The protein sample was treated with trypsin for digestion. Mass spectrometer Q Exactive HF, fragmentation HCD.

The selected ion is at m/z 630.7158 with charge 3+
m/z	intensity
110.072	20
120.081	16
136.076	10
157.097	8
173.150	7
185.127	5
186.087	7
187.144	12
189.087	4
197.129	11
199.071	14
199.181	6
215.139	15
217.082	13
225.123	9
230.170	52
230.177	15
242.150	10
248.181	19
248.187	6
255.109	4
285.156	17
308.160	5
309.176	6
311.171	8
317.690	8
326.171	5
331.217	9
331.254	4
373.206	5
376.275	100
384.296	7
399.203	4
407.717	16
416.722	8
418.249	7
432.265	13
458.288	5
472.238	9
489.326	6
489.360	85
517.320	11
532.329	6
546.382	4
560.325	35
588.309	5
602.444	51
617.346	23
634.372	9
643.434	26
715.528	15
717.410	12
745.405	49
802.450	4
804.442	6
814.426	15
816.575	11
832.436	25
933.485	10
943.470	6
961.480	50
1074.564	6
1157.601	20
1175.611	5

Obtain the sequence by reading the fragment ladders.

Taking the precursor at m/z 630.7158 with its charge of 3+, we get a neutral mass of 1889.126 Da.

Here is the y series, read from the C-terminus and starting from water plus a proton (19.018):
y1 376.275: +357.257 = K(+229.16)
y2 489.360: +113.085 = L/I
y3 602.444: +113.084 = L/I
y4 715.528: +113.084 = L/I
y5 816.575: +101.047 = T
Beyond the last y ion, up to the whole peptide (MH+): 1073.56 = a gap (residues unknown)

The b ions, taken from the N-terminus, build up from a proton (1.007):
b1 331.217: +330.210 = T with the terminal +229.16
b2 432.265: +101.048 = T
b3 560.325: +128.060 = Q
b4 617.346: +57.021 = G
b5 745.405: +128.059 = Q
b6 832.436: +87.031 = S
b7 961.480: +129.044 = E
b8 1074.564: +113.084 = L/I
b9 1175.611: +101.047 = T

The sequence assigned to this spectrum is (tmt)-TTQGQSELTLLLK(tmt), and its computed mass is 1889.124 Da. The ladders do not distinguish L from I.

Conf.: 99%
What each peak is: 376.28 is y1+, 489.36 is y2+, 602.44 is y3+, 715.53 is y4+, 816.58 is y5+, 331.22 is b1+, 432.27 is b2+, 560.33 is b3+, 617.35 is b4+, 745.41 is b5+, 832.44 is b6+, 961.48 is b7+, 1074.56 is b8+, 1175.61 is b9+, 814.43 is b6-H2O+, 943.47 is b7-H2O+, 1157.60 is b9-H2O+, 532.33 is a3+, 717.41 is a5+, 804.44 is a6+, 933.49 is a7+, 186.09 is internal-QG, 187.14 is internal-LT-CO, 189.09 is internal-SE-CO, 197.13 is internal-LT-H2O, 199.07 is internal-SE-H2O, 215.14 is internal-LT, 217.08 is internal-SE, 230.17 is intact tag